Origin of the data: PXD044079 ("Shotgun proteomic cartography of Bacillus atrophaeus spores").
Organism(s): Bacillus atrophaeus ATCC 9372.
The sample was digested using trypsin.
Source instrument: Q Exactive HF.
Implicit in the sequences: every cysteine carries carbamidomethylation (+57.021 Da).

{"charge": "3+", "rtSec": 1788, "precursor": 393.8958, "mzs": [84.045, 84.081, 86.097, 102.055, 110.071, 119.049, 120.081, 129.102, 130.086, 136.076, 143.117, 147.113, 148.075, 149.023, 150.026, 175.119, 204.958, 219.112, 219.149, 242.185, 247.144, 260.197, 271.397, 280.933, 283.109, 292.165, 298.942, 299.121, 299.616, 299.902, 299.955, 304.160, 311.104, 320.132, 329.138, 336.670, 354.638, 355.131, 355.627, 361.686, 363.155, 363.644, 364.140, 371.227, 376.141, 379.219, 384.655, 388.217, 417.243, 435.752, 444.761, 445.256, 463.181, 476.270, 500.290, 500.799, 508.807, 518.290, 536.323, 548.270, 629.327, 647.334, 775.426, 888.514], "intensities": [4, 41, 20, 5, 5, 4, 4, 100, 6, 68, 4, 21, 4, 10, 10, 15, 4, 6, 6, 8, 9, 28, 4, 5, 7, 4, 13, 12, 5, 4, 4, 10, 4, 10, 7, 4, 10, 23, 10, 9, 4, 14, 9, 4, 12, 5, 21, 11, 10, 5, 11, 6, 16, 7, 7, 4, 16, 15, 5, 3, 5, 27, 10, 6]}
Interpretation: YKLKETLER (firm, 99%)
Modifications: none; Calculated mass: 1178.6659 Da; Mass error: -0.3 ppm; Explained intensity: 39%; Bond coverage: 8 of 8; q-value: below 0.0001; Source protein: Stage IV sporulation protein A (BATR1942_09270, A0ABM5LYL6); Protein positions: 470-478; Protein's organism: Bacillus atrophaeus
Explained peaks: 84.045 [Imm-E-H2O]; 84.081 [Imm-K-NH3]; 86.097 [Imm-L/I]; 102.055 [Imm-E]; 136.076 [Imm-Y]; 175.119 [y1]; 292.165 [b2]; 304.160 [y2]; 371.227 [int. LKE]; 379.219 [y6-H2O 2+]; 388.217 [y6 2+]; 417.243 [y3]; 435.752 [y7-H2O 2+]; 444.761 [y7 2+]; 508.807 [y8 2+]; 518.290 [y4]; 629.327 [y5-H2O]; 647.334 [y5]; 775.426 [y6]; 888.514 [y7]